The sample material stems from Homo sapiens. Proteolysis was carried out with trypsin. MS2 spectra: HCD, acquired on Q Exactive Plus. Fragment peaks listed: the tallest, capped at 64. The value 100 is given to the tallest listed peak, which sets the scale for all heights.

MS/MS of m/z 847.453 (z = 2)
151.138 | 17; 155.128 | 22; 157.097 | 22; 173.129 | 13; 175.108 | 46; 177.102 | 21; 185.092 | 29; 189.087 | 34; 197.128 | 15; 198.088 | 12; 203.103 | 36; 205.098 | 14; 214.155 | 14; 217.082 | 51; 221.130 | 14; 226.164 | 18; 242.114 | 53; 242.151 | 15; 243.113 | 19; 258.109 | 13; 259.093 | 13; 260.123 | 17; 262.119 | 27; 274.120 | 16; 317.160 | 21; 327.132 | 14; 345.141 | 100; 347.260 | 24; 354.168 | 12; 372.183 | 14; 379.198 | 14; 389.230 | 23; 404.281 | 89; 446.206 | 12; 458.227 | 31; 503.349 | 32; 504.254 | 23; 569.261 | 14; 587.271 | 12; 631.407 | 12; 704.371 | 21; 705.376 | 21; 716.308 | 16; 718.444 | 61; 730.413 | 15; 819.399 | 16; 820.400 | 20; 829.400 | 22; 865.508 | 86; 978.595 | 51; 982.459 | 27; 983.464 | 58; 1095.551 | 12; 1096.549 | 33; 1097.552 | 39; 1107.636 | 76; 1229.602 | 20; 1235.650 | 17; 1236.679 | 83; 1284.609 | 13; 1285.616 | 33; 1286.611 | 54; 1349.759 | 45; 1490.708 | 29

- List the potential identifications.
  SEQLEELFSQVGPVK[Label:2H(4)]
Confidence: almost certain, 99%
Competing matches: nothing close

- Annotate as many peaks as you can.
  y1 (151.138), y3 (347.260), y4 (404.281), y5 (503.349), y6 (631.407), y7 (718.444), y8 (865.508), y9 (978.595), y10 (1107.636), y11 (1236.679), y12 (1349.759), b2 (217.082), b3 (345.141), b4 (458.227), b5 (587.271), b6 (716.308), b7 (829.400), y13-H2O++ (730.413), b3-H2O (327.132), b5-H2O (569.261), a2 (189.087), internal-VG (157.097), internal-PV (197.128), internal-QL-CO (214.155), internal-QL (242.151), internal-EQ (258.109), internal-EE (259.093)

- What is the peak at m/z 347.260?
  That's y3 at m/z 347.260, in other words the last 3 residues (PVK), charge 1+.

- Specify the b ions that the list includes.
  b2, b3, b4, b5, b6 and b7.

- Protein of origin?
  RNA-binding protein 28 (RBM28, Q9NW13), residues 17 to 31.